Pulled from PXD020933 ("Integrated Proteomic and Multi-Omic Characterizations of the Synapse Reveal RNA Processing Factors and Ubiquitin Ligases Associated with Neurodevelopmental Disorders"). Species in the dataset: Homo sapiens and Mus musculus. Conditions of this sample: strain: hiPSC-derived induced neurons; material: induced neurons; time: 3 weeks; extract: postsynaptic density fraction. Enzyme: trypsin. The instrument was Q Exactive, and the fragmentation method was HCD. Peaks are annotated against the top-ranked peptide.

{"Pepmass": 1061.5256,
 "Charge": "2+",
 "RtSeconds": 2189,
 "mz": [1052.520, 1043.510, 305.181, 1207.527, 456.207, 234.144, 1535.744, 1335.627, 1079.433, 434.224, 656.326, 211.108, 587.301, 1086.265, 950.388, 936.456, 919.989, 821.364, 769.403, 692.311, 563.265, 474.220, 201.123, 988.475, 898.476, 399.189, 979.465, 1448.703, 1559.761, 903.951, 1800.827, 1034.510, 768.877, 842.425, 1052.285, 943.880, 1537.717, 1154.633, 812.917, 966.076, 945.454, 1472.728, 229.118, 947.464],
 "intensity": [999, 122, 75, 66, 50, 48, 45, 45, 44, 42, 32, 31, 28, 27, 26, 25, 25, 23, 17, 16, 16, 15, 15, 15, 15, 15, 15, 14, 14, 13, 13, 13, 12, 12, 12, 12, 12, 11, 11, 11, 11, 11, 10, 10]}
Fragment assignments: 234.144 -> y2 +SK, 305.181 -> y3 +A, 434.224 -> y4 +E, 563.265 -> y5 +E, 692.311 -> y6 +E, 821.364 -> y7 +E, 950.388 -> y8 +E, 1079.433 -> y9 +E, 1207.527 -> y10 +K, 1335.627 -> y11 +K, 1448.703 -> y12 +L, 1535.744 -> y13 +S, 903.951 -> y16 2+ +TGL, 947.464 -> y17 2+ +S, 229.118 -> b2 +(ac)-VS, 474.220 -> b5 +STG, 587.301 -> b6 +L, 1559.761 -> b14, 988.475 -> b18 2+, 211.108 -> b2-H2O, 399.189 -> b4-H2O, 456.207 -> b5-H2O, 656.326 -> b7-H2O, 769.403 -> b8-H2O, 898.476 -> b9-NH3, 1154.633 -> b11-H2O, 1800.827 -> b16-NH3, 979.465 -> b18-H2O 2+, 201.123 -> a2, 1052.520 -> parent-H2O 2+
First choice: (ac)-VSSTGLSLKKEEEEEEASK
Probability: 0.90
Alternatives: nothing close
Calculated mass: 2121.0325 Da
Error: +2.0 ppm
Share of listed intensity explained: 85%
Bonds covered: 16 of 18
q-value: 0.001
Protein match: Alpha-internexin (INA, Q16352)
Protein's organism: Homo sapiens
Order not shown by the fragments: V1-S2, T4-G5